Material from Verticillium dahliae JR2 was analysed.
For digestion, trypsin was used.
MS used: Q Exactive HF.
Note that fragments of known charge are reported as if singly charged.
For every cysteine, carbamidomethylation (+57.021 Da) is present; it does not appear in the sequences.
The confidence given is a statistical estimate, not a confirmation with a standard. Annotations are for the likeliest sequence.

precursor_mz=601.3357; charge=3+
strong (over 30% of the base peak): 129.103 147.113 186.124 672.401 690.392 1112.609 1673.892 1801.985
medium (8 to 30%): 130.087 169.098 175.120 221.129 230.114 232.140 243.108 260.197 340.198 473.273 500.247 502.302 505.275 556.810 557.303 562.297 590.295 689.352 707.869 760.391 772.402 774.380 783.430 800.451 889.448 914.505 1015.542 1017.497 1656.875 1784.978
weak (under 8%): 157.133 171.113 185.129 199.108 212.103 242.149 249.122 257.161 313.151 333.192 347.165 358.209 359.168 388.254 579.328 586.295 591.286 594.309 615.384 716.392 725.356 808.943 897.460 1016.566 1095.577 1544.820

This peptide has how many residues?
17 residues.

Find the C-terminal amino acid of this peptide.
Lysine, symbol K.

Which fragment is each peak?
147.113 = y1 +K, 260.197 = y2 +L, 388.254 = y3 +Q, 502.302 = y4 +N, 615.384 = y5 +I, 672.401 = y6 +G, 800.451 = y7 +Q, 914.505 = y8 +N, 1015.542 = y9 +T, 1112.609 = y10 +P, 556.810 = y10^2, 808.943 = y15^2, 1673.892 = y16 +G, 186.124 = b2 +KG, 257.161 = b3 +A, 358.209 = b4 +T, 505.275 = b5 +F, 562.297 = b6 +G, 690.392 = b7 +K, 594.309 = b12^2, 707.869 = b14^2 +IN, 129.103 = y1-H2O, 130.087 = y1-NH3, 783.430 = y7-NH3, 1095.577 = y10-NH3, 1656.875 = y16-NH3, 169.098 = b2-NH3, 340.198 = b4-H2O, 1801.985 = prec, 171.113 = internal GI, 199.108 = internal PT, 212.103 = internal GAT-H2O, 221.129 = internal TF-CO, 230.114 = internal GAT, 242.149 = internal QL, 243.108 = internal NQ, 249.122 = internal TF, 313.151 = internal PTN, 333.192 = internal FGK

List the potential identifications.
KGATFGKPTNQGINQLK
Match confidence: confident, 99%

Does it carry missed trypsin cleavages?
1 skipped, after K1.